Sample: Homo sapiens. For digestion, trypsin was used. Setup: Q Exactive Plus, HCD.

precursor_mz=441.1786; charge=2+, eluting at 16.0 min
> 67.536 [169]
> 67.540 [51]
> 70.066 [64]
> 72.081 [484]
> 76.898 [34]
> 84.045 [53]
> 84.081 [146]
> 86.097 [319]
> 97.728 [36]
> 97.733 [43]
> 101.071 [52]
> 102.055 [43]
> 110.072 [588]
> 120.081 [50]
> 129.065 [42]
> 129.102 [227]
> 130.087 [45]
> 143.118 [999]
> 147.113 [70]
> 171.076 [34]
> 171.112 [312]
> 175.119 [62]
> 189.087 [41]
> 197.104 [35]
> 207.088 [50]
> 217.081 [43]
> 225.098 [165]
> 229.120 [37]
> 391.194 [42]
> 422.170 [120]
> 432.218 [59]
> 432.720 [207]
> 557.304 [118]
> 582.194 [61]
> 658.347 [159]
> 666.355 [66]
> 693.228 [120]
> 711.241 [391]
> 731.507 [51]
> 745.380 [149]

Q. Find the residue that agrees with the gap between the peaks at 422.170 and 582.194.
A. Observed difference: 160.024. Matching residue: cysteine (C) with carbamidomethylation. Residue mass: 160.031.

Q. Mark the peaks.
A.
147.113,y1
422.170,y3
582.194,y4
711.241,y5
171.112,b2
129.102,y1-H2O
130.087,y1-NH3
693.228,y5-H2O
143.118,a2
229.120,internal VE
72.081,immonium V
84.045,immonium E-H2O
84.081,immonium K-NH3
102.055,immonium E

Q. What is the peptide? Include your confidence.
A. AVEC(cam)C(cam)DK
Confidence in the match: highly likely, 95%

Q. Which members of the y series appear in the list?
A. y1, y3, y4 and y5.

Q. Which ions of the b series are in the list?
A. b2.